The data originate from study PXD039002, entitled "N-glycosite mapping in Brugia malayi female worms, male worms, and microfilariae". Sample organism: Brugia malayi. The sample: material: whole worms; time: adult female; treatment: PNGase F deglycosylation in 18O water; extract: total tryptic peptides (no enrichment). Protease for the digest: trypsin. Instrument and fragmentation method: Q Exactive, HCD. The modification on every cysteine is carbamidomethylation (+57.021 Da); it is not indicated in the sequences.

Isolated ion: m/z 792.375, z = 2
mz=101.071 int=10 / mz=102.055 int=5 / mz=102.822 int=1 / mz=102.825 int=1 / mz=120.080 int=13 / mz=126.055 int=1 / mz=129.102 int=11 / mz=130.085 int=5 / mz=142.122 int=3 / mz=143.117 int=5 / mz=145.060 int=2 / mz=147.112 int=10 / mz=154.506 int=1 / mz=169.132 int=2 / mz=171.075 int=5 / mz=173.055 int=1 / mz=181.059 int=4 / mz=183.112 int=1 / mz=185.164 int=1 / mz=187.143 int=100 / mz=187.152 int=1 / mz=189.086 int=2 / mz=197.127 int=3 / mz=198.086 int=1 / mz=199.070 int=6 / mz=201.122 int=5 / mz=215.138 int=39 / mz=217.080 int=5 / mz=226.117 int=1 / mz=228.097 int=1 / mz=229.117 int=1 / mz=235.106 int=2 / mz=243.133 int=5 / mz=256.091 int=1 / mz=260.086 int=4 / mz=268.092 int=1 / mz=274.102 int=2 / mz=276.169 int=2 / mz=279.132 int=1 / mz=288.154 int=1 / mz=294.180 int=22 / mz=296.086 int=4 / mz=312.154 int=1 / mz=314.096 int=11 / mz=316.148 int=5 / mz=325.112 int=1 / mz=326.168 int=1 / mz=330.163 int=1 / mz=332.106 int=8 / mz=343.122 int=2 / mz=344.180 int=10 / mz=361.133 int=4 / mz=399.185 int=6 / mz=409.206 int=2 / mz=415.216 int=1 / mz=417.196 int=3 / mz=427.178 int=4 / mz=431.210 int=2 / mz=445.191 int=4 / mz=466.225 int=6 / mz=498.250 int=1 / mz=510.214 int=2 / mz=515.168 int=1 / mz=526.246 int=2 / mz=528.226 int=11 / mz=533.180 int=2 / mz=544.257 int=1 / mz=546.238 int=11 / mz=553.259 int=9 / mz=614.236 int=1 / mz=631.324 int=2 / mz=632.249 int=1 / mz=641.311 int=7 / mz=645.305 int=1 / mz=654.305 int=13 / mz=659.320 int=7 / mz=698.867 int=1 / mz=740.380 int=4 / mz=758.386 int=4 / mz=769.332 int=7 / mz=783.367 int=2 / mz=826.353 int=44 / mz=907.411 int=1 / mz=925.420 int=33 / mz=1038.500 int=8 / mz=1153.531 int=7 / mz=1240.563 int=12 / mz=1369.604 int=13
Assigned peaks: 147.11 y1+ +K, 294.18 y2+ +F, 409.21 y3+ +D, 466.23 y4+ +G, 553.26 y5+ +S, 654.31 y6+ +T, 769.33 y7+ +D, 826.35 y8+ +G, 925.42 y9+ +V, 1038.50 y10+ +I, 1153.53 y11+ +D, 1240.56 y12+ +S, 1369.60 y13+ +E, 215.14 b2+ +TL, 344.18 b3+ +E, 431.21 b4+ +S, 546.24 b5+ +D, 659.32 b6+ +I, 758.39 b7+ +V, 129.10 y1-H2O+, 130.09 y1-NH3+, 276.17 y2-H2O+, 907.41 y9-H2O+, 197.13 b2-H2O+, 326.17 b3-H2O+, 528.23 b5-H2O+, 641.31 b6-H2O+, 740.38 b7-H2O+, 187.14 a2+, 631.32 a6+, 783.37 p-H2O++, 145.06 internal SG, 171.08 internal TS-H2O, 173.06 internal GD, 189.09 internal TS, 199.07 internal ES-H2O, 201.12 internal DI-CO, 217.08 internal ES, 229.12 internal DI, 243.13 internal LE, 256.09 internal GDT-H2O, 260.09 internal SGD, 274.10 internal GDT, 312.15 internal LES-H2O, 314.10 internal ESD-H2O, 316.15 internal SDI, 330.16 internal LES, 332.11 internal ESD, 361.13 internal GDTS, 415.22 internal SDIV, 445.19 internal LESD, 102.06 imm(E), 120.08 imm(F)
Matches:
* TLESDIVGDTSGDFK (prob. 0.99)
Molecular formula: C67H106N16O28
Matched intensity: 87%
Backbone bonds with an ion: 13 of 14
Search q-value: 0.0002
Neutral mass: 1582.735 Da